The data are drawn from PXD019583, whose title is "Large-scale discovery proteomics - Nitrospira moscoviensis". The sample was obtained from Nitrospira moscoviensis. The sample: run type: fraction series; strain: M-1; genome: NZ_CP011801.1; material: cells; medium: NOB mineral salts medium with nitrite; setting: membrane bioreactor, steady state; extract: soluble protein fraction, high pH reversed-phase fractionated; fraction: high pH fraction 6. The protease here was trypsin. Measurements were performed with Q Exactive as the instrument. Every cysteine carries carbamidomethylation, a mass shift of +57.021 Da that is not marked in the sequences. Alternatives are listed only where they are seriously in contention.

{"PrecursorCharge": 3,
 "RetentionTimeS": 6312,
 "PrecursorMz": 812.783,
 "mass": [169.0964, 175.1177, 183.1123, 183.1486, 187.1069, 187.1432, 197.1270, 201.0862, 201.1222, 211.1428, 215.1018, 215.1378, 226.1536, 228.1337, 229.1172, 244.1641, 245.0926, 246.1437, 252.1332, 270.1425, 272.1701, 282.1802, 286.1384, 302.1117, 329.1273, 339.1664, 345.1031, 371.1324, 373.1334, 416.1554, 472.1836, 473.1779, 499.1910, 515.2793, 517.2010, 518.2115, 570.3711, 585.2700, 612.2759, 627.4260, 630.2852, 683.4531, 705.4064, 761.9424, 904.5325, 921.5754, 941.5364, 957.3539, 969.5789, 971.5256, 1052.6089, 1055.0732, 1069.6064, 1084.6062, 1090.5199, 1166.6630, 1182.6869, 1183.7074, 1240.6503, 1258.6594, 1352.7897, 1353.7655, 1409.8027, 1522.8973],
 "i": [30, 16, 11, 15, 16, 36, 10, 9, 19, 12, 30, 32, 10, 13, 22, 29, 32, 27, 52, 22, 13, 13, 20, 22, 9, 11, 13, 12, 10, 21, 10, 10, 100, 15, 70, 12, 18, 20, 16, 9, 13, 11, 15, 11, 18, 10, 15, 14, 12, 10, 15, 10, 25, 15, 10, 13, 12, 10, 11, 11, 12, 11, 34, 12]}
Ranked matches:
1) VDLGDEALTIGGLIQEELGRIPK, 99%
PTMs: none; Formula: C107H182N28O36; Bonds covered: 12 of 22; Organism: Nitrospira moscoviensis; Order not fixed by the main ion series: V1-D2, G4-E6, A7-T9, G12-L13, G19-I21, P22-K23
Labelled peaks:
a2	187.1069
b2	215.1018
y2-H2O	226.1536
IGG internal	228.1337
y2	244.1641
DLG internal	286.1384
GDEA internal	373.1334
y5	570.3711
y6	683.4531
y13²⁺	705.4064
y14²⁺	761.9424
y17²⁺	904.5325
y8	941.5364
y20²⁺	1055.0732
y9	1069.6064
y10	1182.6869
y12	1352.7897
y13	1409.8027
y14	1522.8973